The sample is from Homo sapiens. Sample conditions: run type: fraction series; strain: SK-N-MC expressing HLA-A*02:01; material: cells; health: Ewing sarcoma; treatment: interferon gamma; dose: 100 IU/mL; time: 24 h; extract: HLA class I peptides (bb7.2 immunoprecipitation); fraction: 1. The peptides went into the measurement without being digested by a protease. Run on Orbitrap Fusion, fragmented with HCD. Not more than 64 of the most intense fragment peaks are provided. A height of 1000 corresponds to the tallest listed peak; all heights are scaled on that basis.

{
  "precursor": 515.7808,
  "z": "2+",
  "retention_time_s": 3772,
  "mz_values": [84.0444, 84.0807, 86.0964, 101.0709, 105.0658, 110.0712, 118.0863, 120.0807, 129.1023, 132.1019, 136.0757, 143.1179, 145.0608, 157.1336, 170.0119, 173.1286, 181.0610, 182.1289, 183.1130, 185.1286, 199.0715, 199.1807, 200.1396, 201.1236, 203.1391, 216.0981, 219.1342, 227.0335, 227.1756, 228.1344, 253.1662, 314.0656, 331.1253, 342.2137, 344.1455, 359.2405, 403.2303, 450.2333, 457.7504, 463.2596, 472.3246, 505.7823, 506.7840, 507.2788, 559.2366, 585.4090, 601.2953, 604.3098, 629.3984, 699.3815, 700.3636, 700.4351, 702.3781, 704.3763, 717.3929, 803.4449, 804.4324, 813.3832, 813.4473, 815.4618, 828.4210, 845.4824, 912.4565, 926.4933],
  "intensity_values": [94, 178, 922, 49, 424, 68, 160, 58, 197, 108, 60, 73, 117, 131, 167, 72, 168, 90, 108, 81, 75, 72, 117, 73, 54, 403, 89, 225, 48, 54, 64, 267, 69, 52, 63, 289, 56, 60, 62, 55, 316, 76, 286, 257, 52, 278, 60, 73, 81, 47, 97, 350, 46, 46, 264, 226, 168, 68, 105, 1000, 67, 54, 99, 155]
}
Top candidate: SQDDLIRAI
Confidence in the match: 0.99
Also possible: none
Calculated monoisotopic mass: 1029.5455 Da; Explained intensity: 48%; Protein: Vacuolar-sorting protein SNF8 (SNF8, Q96H20); Position in protein: 140-148; Species: Homo sapiens; Measured neutral mass: 1029.547 Da; Residues the ladder does not order: S1-Q2
Matched peaks: 815.4618 y7 | 86.0964 imm. L/I | 216.0981 b2 | 700.4351 y6 | 472.3246 y4 | 359.2405 y3 | 585.4090 y5 | 926.4933 y8-NH3 | 132.1019 y1 | 84.0444 imm. Q-NH3 | 185.1286 y2-H2O | 199.0715 b2-NH3 | 199.1807 internal LI-CO | 331.1253 b3 | 828.4210 b7 | 344.1455 internal DDL | 450.2333 b8++ | 463.2596 y8-H2O++ | 203.1391 y2 | 342.2137 y3-NH3 | 559.2366 b5 | 101.0709 imm. Q | 227.1756 internal LI